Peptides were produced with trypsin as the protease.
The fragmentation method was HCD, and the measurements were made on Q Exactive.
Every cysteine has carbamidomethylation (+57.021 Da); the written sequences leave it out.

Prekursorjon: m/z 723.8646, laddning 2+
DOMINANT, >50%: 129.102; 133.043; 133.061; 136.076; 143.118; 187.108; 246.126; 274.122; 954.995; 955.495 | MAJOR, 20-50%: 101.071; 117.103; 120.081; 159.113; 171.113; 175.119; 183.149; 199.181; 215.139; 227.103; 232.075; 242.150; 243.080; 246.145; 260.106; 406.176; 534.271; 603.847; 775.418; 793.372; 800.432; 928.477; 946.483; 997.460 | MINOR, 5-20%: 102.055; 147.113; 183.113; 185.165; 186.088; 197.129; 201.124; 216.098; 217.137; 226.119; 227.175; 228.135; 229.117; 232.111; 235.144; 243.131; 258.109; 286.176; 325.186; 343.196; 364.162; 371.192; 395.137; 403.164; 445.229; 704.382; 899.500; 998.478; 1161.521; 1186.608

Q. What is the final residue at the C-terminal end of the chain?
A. N = asparagine.

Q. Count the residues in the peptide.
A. Number of residues: 13.

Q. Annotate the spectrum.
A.
ion	m/z
imm(Q)	101.07
imm(E)	102.06
imm(C(cam))	133.04
y1	133.06
a2	143.12
b2	171.11
y2-H2O	228.14
y2-NH3	229.12
b3	242.15
y2	246.15
b4-H2O	325.19
b4	343.20
internal LQE	371.19
internal ELC	403.16
y3	406.18
b9	928.48

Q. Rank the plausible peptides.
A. AVATQSLQELCIN, 0.99

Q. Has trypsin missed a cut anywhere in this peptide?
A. Missed cleavages: none.

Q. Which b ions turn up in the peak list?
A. b2, b3, b4 and b9.

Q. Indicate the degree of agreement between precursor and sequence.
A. Referenced to the computed m/z of 723.8665, the error is -2.6 ppm.

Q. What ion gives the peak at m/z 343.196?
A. m/z 343.196 represents b4, namely the first 4 residues (AVAT), charge 1+.